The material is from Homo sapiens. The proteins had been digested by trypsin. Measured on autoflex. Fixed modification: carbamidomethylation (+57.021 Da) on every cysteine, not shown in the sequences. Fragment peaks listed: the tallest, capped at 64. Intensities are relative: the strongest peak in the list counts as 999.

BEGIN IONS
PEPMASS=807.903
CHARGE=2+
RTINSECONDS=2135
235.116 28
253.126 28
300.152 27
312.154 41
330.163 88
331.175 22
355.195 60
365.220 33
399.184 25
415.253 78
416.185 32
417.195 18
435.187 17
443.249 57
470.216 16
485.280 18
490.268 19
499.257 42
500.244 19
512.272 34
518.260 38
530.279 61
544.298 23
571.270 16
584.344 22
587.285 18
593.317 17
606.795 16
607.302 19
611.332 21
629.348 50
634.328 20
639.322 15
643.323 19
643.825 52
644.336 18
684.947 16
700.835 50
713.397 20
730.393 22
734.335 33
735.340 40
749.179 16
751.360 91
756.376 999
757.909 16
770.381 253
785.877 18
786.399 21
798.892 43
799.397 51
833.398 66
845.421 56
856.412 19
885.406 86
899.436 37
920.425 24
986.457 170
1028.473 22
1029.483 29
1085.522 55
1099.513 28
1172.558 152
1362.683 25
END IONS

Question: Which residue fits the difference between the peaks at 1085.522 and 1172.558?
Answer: It works out to 87.036, which fits serine (S) (residue mass 87.032).

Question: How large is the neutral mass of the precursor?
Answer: Multiplying (m/z − 1.00728) by 2 gives a neutral mass of 1613.791 Da.

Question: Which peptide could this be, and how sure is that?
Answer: LTDISVTDPEKYPH
Match probability: 99%

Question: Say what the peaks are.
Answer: 235.116 y2-18, 253.126 y2, 312.154 b3-18, 330.163 b3, 355.195 internal PEK, 415.253 a4, 417.195 internal TDIS, 443.249 b4, 512.272 b5-18, 518.260 internal PEKY, 530.279 b5, 611.332 b6-18, 629.348 b6, 643.323 y11^2, 700.835 y12^2, 730.393 b7, 751.360 y13^2, 770.381 y6, 798.892 p-18^2, 799.397 p-18^2+i, 845.421 b8, 885.406 y7, 986.457 y8, 1085.522 y9, 1172.558 y10, 1362.683 b12

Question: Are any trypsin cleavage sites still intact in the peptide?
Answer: The enzyme failed to cut after K11, giving a count of 1.

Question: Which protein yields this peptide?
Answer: U6 snRNA-associated Sm-like protein LSm2 (LSM2, Q9Y333), residues 40 to 53.